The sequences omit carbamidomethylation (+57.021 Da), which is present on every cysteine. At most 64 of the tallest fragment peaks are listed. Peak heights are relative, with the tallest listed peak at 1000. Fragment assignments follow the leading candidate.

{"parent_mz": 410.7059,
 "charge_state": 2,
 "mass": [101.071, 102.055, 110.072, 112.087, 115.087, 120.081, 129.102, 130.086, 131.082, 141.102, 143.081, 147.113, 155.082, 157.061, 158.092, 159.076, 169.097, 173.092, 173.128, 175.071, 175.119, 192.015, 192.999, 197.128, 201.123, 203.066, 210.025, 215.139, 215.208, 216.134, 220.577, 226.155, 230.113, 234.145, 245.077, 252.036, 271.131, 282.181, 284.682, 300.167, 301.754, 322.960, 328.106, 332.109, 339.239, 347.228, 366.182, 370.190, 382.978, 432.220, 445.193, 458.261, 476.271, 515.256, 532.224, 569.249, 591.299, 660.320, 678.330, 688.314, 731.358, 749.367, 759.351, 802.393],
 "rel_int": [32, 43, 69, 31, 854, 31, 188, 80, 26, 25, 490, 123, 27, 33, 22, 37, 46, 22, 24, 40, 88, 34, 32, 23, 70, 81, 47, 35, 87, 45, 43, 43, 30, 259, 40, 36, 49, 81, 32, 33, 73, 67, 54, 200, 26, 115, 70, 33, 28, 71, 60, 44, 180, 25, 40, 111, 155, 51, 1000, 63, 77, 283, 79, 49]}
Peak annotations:
y1 +K 147.113
y2 +S 234.145
y3 +L 347.228
y4 +E 476.271
y5 +D 591.299
y6 +S 678.330
y7 +A 749.367
b2 +AA 143.081
b3 +S 230.113
y1-H2O 129.102
y1-NH3 130.086
y2-H2O 216.134
y4-H2O 458.261
y6-H2O 660.320
y7-H2O 731.358
y7-H2O++ 366.182
a2 115.087
AS-CO internal 131.082
AS internal 159.076
LS-CO internal 173.128
SD-CO internal 175.071
LS internal 201.123
SD internal 203.066
DE internal 245.077
SDE internal 332.109
SDEL internal 445.193
immonium E 102.055
Likeliest peptide: AASDELSK
Chance of being right: 0.99
Not ruled out: nothing close
Formula: C33H57N9O15; Intensity explained: 73%; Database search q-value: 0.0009; Source protein: Vinculin (VCL, P18206); Organism: Homo sapiens; Precursor neutral mass: 819.397 Da; Order not shown by the fragments: none

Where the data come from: This one is from Homo sapiens. For digestion, trypsin was used. The instrument in this experiment was Q Exactive HF. Charge deconvolution was applied to those fragments whose charge was readable.